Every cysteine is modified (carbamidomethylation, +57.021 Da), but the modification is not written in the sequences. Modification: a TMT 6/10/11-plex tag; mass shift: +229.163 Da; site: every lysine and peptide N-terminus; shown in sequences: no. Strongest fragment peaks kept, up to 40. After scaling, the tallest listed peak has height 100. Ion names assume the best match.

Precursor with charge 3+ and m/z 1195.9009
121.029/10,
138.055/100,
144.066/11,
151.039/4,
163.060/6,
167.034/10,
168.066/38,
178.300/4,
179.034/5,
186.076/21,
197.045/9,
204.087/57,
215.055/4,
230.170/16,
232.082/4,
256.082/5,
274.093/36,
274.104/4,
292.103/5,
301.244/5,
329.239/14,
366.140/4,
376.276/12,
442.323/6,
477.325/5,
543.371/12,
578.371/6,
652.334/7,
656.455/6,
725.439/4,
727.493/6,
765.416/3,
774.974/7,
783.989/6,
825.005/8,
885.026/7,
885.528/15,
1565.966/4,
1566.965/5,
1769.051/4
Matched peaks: [(138.055, "ox HexNAc fragment"), (144.066, "ox HexNAc fragment"), (168.066, "ox HexNAc-2H2O"), (186.076, "ox HexNAc-H2O"), (204.087, "ox HexNAc"), (230.170, "tag ion"), (301.244, "a1"), (329.239, "b1"), (366.140, "ox HexHexNAc"), (376.276, "y1"), (442.323, "b2"), (477.325, "y2"), (543.371, "b3"), (578.371, "y3"), (656.455, "b4"), (725.439, "y4"), (727.493, "b5"), (885.026, "Y1++"), (1565.966, "Y0"), (1566.965, "Y0 iso1"), (1769.051, "Y1")]
Candidates, best first: {"VLTLANFTTK plus an N-glycan near 2020 Da; its composition is open": 0.90}
Precursor neutral mass: 3584.681 Da

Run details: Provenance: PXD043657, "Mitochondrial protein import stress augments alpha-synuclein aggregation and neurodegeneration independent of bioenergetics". Biological source: Mus musculus. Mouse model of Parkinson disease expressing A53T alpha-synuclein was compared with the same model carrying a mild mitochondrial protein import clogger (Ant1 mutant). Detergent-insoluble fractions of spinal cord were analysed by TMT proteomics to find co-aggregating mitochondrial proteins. Recorded for this sample: material: spinal cord, Triton X-100 insoluble fraction; extract: 0.5% Triton X-100 insoluble fraction. Digest: trypsin. Analysis was carried out on Orbitrap Fusion Lumos.